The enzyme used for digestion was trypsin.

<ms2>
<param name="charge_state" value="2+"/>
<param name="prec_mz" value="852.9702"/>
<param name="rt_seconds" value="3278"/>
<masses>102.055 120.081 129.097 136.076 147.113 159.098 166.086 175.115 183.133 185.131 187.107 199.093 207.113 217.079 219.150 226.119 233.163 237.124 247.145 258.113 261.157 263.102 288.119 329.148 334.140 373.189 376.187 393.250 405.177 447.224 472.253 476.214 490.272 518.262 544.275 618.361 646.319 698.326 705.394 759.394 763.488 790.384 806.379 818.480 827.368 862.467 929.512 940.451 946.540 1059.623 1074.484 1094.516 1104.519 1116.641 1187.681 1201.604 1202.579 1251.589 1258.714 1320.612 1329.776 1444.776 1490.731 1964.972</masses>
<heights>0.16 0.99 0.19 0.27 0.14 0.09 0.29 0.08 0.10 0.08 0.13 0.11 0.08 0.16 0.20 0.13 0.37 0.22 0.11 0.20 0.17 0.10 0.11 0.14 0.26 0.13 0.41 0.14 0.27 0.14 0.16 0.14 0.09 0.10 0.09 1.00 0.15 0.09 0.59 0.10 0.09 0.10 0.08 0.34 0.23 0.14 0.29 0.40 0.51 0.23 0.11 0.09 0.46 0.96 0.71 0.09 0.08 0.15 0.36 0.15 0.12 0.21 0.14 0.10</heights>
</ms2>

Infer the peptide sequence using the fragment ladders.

Precursor m/z 852.9702, charge 2+, neutral mass 1703.926 Da.

y series, read from the C-terminus, starting from water plus a proton (19.018):
y1 147.113: +128.095 = K
y3 393.250: +246.137 = possibly F + V
y5 618.361: +225.111 = possibly P + Q
y6 705.394: +87.033 = S
y7 818.480: +113.086 = L/I
y8 946.540: +128.060 = Q
y9 1059.623: +113.083 = L/I
y10 1116.641: +57.018 = G
y11 1187.681: +71.040 = A
y12 1258.714: +71.033 = A
y? 1444.776: +186.062 = possibly W, or A + D, or E + G
Remainder from the last y ion to MH+: 260.16 = possibly F + L/I

Series: b; read from: N-terminus; start: a proton (1.007):
b2 261.157: +260.150 = possibly F + L/I
b3 376.187: +115.030 = D
b4 447.224: +71.037 = A
b5 518.262: +71.038 = A
b? 646.319: +128.057 = possibly Q, or A + G

That gives [260.150]DAAAGLQLS[225.111][246.137]K; these steps do not settle the rest. Any L could be I.

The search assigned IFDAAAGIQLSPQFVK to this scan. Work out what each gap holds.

Gap 260.150 -> IF (260.152)
Gap 225.111 -> PQ (225.111)
Gap 246.137 -> FV (246.137)
Whole peptide: calculated 1703.925 Da, measured 1703.926.

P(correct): 0.99
Ion assignments: imm F 120.081, y1 147.113, FV-CO internal 219.150, PQ internal 226.119, a2 233.163, FV internal 247.145, b2 261.157, FD internal 263.102, DAAA internal 329.148, FDA internal 334.140, PQF internal 373.189, b3 376.187, y3 393.250, FDAA internal 405.177, b4 447.224, PQFV internal 472.253, b5 518.262, y5 618.361, b7 646.319, y6 705.394, y7 818.480, y8-NH3 929.512, y8 946.540, y9 1059.623, y10 1116.641, y11 1187.681, y12 1258.714, y14 1444.776